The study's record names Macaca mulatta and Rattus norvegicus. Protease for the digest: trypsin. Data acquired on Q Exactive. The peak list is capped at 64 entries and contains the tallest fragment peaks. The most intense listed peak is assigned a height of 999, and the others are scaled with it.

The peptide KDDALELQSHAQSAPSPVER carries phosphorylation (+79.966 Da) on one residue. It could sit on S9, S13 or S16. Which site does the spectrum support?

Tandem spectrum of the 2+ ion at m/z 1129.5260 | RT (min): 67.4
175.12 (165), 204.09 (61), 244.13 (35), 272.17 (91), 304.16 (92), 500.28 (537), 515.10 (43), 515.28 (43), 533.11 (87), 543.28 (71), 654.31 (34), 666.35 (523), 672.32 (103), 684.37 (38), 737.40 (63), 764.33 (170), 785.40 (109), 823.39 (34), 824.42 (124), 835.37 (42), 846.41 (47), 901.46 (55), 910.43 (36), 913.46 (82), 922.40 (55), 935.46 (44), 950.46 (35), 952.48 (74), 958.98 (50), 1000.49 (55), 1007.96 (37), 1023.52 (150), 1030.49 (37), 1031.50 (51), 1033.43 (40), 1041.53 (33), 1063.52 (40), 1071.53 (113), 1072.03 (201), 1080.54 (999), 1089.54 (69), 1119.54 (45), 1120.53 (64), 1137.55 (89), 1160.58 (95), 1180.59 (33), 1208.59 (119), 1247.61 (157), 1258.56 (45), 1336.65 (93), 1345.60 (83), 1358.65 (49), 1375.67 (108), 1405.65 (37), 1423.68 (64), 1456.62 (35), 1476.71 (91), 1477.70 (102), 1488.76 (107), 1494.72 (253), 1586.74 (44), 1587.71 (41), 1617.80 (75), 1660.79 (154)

The modification is placed on S16, which gives KDDALELQSHAQSAPS(ph)PVER. The fragment evidence, y6 at 764.33, b13 at 1423.68 and b14 at 1494.72, agrees with S16 but not with S13. Putting the modification on S16 matches y6 at 764.33, b11 at 1208.59 and b14 at 1494.72; putting it on S9 does not.

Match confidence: 0.99
Identified fragments: 175.12 -> y1, 244.13 -> b2, 304.16 -> y2, 500.28 -> y4, 515.28 -> a5, 543.28 -> b5, 654.31 -> b6-H2O, 666.35 -> y6-H3PO4, 672.32 -> b6, 737.40 -> y7-H3PO4, 764.33 -> y6, 785.40 -> b7, 824.42 -> y8-H3PO4, 835.37 -> y7, 901.46 -> y17-H3PO4++, 913.46 -> b8, 922.40 -> y8, 950.46 -> y17++, 952.48 -> y9-H3PO4, 958.98 -> y18-H3PO4++, 1000.49 -> b9, 1007.96 -> y18++, 1023.52 -> y10-H3PO4, 1033.43 -> y9-NH3, 1080.54 -> precursor-H3PO4++, 1119.54 -> b10-H2O, 1120.53 -> precursor-H2O++, 1137.55 -> b10, 1160.58 -> y11-H3PO4, 1180.59 -> a11, 1208.59 -> b11, 1247.61 -> y12-H3PO4, 1258.56 -> y11, 1336.65 -> b12, 1345.60 -> y12, 1375.67 -> y13-H3PO4, 1405.65 -> b13-H2O, 1423.68 -> b13, 1456.62 -> y13-NH3, 1476.71 -> b14-H2O, 1477.70 -> b14-NH3, 1488.76 -> y14-H3PO4, 1494.72 -> b14, 1586.74 -> y14, 1617.80 -> y15-H3PO4, 1660.79 -> b16-H3PO4